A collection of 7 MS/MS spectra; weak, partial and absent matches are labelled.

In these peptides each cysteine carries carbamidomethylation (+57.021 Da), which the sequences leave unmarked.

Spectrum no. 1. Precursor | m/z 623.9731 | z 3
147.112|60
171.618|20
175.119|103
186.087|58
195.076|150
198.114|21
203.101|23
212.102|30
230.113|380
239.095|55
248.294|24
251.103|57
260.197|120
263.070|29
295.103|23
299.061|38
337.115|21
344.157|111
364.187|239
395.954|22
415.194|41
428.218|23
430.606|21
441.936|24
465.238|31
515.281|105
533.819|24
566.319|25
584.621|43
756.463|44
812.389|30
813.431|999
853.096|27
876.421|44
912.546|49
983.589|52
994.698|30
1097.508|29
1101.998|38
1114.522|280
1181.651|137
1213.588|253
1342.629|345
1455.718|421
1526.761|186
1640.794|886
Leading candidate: TQNALEVGEN[Deamidated]GGAPAERR - 90%
Mass error: -0.1 ppm
Bond coverage: 7 of 17
From protein: RNA helicase (ddx-27, Q95XM9)
Peak labels: 175.119 (y1), 813.431 (y8), 1213.588 (y12), 1342.629 (y13), 1455.718 (y14), 1526.761 (y15), 1640.794 (y16), 230.113 (b2), 344.157 (b3), 415.194 (b4), 1097.508 (y11-NH3), 812.389 (y16-NH3²⁺), 876.421 (y17-NH3²⁺), 212.102 (b2-H2O), 186.087 (NA internal)

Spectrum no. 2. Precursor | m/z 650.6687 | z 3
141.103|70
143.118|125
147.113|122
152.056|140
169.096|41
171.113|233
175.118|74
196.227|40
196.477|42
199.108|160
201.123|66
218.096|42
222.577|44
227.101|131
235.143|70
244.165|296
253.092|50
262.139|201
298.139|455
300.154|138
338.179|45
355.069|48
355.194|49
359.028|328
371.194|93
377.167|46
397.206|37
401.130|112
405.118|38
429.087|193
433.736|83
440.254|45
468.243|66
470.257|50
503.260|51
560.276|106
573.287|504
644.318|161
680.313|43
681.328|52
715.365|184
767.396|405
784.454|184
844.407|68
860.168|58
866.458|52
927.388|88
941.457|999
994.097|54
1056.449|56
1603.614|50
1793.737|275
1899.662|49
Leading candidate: VAEVAPEAVAAPEAAPVDDK via the M+1 peak - 99%
Bond coverage: 13 of 19
From protein: Eukaryotic translation initiation factor 5B (iffb-1, G5EGT7)
Peak labels: 147.113 (y1), 262.139 (y2), 377.167 (y3), 573.287 (y5), 644.318 (y6), 715.365 (y7), 844.407 (y8), 941.457 (y9), 171.113 (b2), 300.154 (b3), 470.257 (b5), 767.396 (b8), 866.458 (b9), 143.118 (a2), 141.103 (AP-CO internal), 169.096 (AP internal), 199.108 (PE-CO internal), 227.101 (PE internal), 298.139 (APE internal), 371.194 (AEVA internal), 397.206 (EVAP internal), 468.243 (PEAVA internal)

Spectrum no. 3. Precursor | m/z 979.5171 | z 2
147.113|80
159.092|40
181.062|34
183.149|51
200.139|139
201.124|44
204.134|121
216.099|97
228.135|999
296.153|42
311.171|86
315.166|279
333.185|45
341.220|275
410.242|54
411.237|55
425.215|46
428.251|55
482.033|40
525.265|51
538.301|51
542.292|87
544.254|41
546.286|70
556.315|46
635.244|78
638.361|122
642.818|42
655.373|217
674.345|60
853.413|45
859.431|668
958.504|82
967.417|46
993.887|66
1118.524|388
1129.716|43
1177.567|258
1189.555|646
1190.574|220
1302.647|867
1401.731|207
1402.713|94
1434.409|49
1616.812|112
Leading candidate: INISQVIACVGQQNVEGK via the M+1 peak - 99%
Bond coverage: 13 of 17
From protein: DNA-directed RNA polymerase II subunit RPB1 (ama-1, P16356)
Peak labels: 147.113 (y1), 204.134 (y2), 546.286 (y5), 674.345 (y6), 859.431 (y8), 958.504 (y9), 1118.524 (y10), 1189.555 (y11), 1302.647 (y12), 1401.731 (y13), 1616.812 (y15), 228.135 (b2), 341.220 (b3), 428.251 (b4), 556.315 (b5), 655.373 (b6), 315.166 (y3-H2O), 642.818 (y12-H2O²⁺), 410.242 (b4-H2O), 538.301 (b5-H2O), 638.361 (b6-NH3), 200.139 (a2), 201.124 (IS internal), 216.099 (SQ internal)

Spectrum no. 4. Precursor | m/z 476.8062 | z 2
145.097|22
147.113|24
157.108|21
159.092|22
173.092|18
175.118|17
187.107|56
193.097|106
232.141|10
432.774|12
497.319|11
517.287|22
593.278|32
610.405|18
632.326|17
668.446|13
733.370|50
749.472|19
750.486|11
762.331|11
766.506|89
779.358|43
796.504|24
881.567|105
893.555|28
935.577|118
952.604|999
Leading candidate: RQVLIRPA - 90%
Mass error: +0.1 ppm
Bond coverage: 5 of 7
Peak labels: 187.107 (y2), 668.446 (y6), 796.504 (y7), 497.319 (b4), 610.405 (b5), 766.506 (b6), 749.472 (b6-NH3), 952.604 (precursor)

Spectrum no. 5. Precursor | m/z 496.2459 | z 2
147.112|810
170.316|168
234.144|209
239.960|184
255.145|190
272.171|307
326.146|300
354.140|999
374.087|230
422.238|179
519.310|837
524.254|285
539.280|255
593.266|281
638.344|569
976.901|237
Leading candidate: TDHVYTQK - 55%
Peak labels: 147.112 (y1), 539.280 (y4), 638.344 (y5), 354.140 (b3), 326.146 (a3)

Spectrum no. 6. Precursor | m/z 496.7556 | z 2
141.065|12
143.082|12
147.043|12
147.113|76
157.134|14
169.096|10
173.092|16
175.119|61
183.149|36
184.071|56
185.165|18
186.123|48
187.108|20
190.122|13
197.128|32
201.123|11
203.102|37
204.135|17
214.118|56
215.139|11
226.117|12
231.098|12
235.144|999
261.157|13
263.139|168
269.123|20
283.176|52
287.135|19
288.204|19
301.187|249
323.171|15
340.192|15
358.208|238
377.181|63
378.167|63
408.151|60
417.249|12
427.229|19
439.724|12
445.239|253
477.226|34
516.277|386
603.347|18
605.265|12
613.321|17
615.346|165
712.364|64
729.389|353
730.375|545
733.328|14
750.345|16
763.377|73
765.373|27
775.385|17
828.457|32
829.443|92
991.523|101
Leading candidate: YVN[Deamidated]VASGPGK - 99%
Mass error: -0.8 ppm
Bond coverage: 9 of 9
From protein: Ubiquitin-like domain-containing protein (fau-1, Q18231)
Peak labels: 147.113 (y1), 204.135 (y2), 301.187 (y3), 358.208 (y4), 445.239 (y5), 516.277 (y6), 615.346 (y7), 730.375 (y8), 829.443 (y9), 263.139 (b2), 378.167 (b3), 186.123 (y2-H2O), 187.108 (y2-NH3), 283.176 (y3-H2O), 427.229 (y5-H2O), 214.118 (y5-H2O²⁺), 712.364 (y8-H2O), 235.144 (a2)

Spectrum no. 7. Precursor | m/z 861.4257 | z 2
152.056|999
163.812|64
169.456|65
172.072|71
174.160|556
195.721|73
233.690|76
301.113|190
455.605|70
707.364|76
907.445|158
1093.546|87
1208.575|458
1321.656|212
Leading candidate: GNEVLDSVEATGSSLSR via the M+1 peak - 90%
Bond coverage: 7 of 16
From protein: Conserved oligomeric Golgi complex subunit 2 (cogc-2, Q21444)
Peak labels: 707.364 (y7), 907.445 (y9), 1093.546 (y11), 1208.575 (y12), 1321.656 (y13), 172.072 (b2), 301.113 (b3)

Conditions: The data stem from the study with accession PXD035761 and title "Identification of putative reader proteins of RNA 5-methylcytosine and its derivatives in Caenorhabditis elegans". Organism: Caenorhabditis elegans. Protease used: trypsin. The experiment used Q Exactive as its mass spectrometer. Fragments with a clear isotope pattern were recalculated as singly charged ions.